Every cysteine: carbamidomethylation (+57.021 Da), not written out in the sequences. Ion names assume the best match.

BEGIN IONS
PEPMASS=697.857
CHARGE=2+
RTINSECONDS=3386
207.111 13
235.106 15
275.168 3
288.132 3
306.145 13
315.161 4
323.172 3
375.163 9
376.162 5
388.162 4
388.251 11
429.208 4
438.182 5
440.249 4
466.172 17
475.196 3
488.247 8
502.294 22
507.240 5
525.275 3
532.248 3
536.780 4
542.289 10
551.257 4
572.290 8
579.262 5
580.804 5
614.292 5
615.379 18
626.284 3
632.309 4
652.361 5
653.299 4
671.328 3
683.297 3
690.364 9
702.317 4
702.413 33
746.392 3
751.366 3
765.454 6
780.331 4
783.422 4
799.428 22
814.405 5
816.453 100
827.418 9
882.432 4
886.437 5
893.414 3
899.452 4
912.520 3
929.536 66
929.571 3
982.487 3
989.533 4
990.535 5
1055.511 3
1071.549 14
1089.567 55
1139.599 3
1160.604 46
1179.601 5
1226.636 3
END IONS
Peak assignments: 275.168 y2 +QK | 388.251 y3 +L | 502.294 y4 +N | 615.379 y5 +L | 702.413 y6 +S | 816.453 y7 +N | 929.536 y8 +I | 1089.567 y9 +C | 1160.604 y10 +A | 580.804 y10++ | 235.106 b2 +SF | 306.145 b3 +A | 466.172 b4 +C | 579.262 b5 +I | 780.331 b7 +NS | 893.414 b8 +L | 799.428 y7-NH3 | 912.520 y8-NH3 | 1071.549 y9-H2O | 536.780 y9-NH3++ | 572.290 y10-NH3++ | 288.132 b3-H2O | 207.111 a2 | 438.182 a4 | 388.162 CIN internal | 429.208 NSLN internal | 475.196 CINS internal
Peptide matches:
* SFACINSLNLQK 0.99
Formula: C60H99N17O19S
Theoretical neutral mass: 1393.7024 Da
Share of listed intensity explained: 75%
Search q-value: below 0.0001
Source protein: Peptidase S1 domain-containing protein (LOC116063306, A0A8C9Z2W3)

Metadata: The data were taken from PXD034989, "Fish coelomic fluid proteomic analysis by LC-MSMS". Proteins were subjected to digestion with trypsin. The data come from timsTOF Pro.